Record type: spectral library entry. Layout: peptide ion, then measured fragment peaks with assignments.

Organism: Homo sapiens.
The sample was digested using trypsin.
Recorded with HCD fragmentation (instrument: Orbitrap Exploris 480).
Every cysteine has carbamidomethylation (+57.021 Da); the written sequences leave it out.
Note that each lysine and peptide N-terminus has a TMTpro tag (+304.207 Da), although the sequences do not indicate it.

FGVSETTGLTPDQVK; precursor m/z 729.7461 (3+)
mz 136.075 abund 5.4;
mz 147.102 abund 4.2;
mz 171.113 abund 3.3 [int(GL)];
mz 181.097 abund 3.0;
mz 185.091 abund 7.2 [int(PD-CO)];
mz 199.071 abund 3.0;
mz 213.087 abund 12.3 [int(PD)];
mz 215.139 abund 6.5 [int(LT)];
mz 226.119 abund 3.1;
mz 230.168 abund 3.2;
mz 244.094 abund 3.9 [int(DQ)];
mz 261.155 abund 3.0;
mz 272.160 abund 10.5 [int(TGL)];
mz 280.137 abund 4.3;
mz 292.129 abund 4.9;
mz 300.118 abund 2.5;
mz 330.722 abund 4.0;
mz 339.726 abund 2.4 [y3++];
mz 341.146 abund 22.6 [int(PDQ)];
mz 348.207 abund 2.6;
mz 355.198 abund 2.9;
mz 359.722 abund 3.3;
mz 373.206 abund 3.9 [int(TTGL)];
mz 403.724 abund 8.9;
mz 412.216 abund 3.9;
mz 437.255 abund 9.2 [y5-NH3++];
mz 440.211 abund 6.0 [int(PDQV)];
mz 442.191 abund 3.8 [int(TPDQ)];
mz 445.240 abund 3.0;
mz 445.767 abund 48.7 [y5++];
mz 449.253 abund 2.8;
mz 450.315 abund 3.2;
mz 451.320 abund 77.4 [y1+];
mz 452.318 abund 11.2 [y1+ iso1];
mz 454.242 abund 7.4;
mz 463.250 abund 9.9;
mz 482.755 abund 4.4;
mz 486.755 abund 5.1;
mz 487.777 abund 3.1 [y6-NH3++];
mz 495.765 abund 34.0;
mz 496.277 abund 22.2;
mz 504.771 abund 18.6;
mz 509.302 abund 6.6 [b2+];
mz 510.287 abund 2.8;
mz 511.263 abund 3.6;
mz 524.277 abund 10.2;
mz 533.181 abund 3.3;
mz 533.280 abund 39.6;
mz 542.273 abund 2.4;
mz 550.389 abund 32.7 [y2+];
mz 551.385 abund 5.8 [y2+ iso1];
mz 580.378 abund 3.9 [a3+];
mz 608.374 abund 28.5 [b3+];
mz 609.369 abund 7.2 [b3+ iso1];
mz 631.333 abund 4.7;
mz 649.351 abund 19.7;
mz 660.426 abund 3.6;
mz 661.426 abund 8.7 [y3-NH3+];
mz 662.418 abund 4.7 [y3-NH3+ iso1];
mz 677.394 abund 6.4 [b4-H2O+];
mz 678.447 abund 22.1 [y3+];
mz 695.409 abund 13.0 [b4+];
mz 696.404 abund 5.8 [b4+ iso1];
mz 712.363 abund 15.3;
mz 718.429 abund 3.3;
mz 723.739 abund 3.9 [precursor-H2O+++];
mz 746.379 abund 2.4;
mz 793.471 abund 16.2 [y4+];
mz 806.428 abund 3.3 [b5-H2O+];
mz 824.447 abund 25.2 [b5+];
mz 872.492 abund 3.7;
mz 873.488 abund 4.6;
mz 889.516 abund 3.9;
mz 890.526 abund 100.0 [y5+];
mz 890.750 abund 4.4;
mz 907.477 abund 5.6 [b6-H2O+];
mz 908.466 abund 2.7 [b6-H2O+ iso1];
mz 925.497 abund 13.9 [b6+];
mz 926.483 abund 8.1;
mz 982.511 abund 3.7;
mz 991.582 abund 13.2 [y6+];
mz 992.565 abund 5.9;
mz 1008.521 abund 2.9 [b7-H2O+];
mz 1026.542 abund 11.6 [b7+];
mz 1038.597 abund 7.4;
mz 1039.577 abund 6.4;
mz 1040.542 abund 2.8;
mz 1065.547 abund 5.8 [b8-H2O+];
mz 1066.563 abund 2.6 [b8-H2O+ iso1];
mz 1083.561 abund 40.0 [b8+];
mz 1085.557 abund 4.3;
mz 1161.671 abund 2.6 [y8+];
mz 1167.641 abund 3.0;
mz 1168.641 abund 7.1 [a9+];
mz 1196.650 abund 16.2 [b9+];
mz 1253.666 abund 5.2;
mz 1254.694 abund 3.1;
mz 1279.662 abund 5.0;
mz 1280.687 abund 3.8;
mz 1297.704 abund 16.2 [b10+]
Certainty: almost certain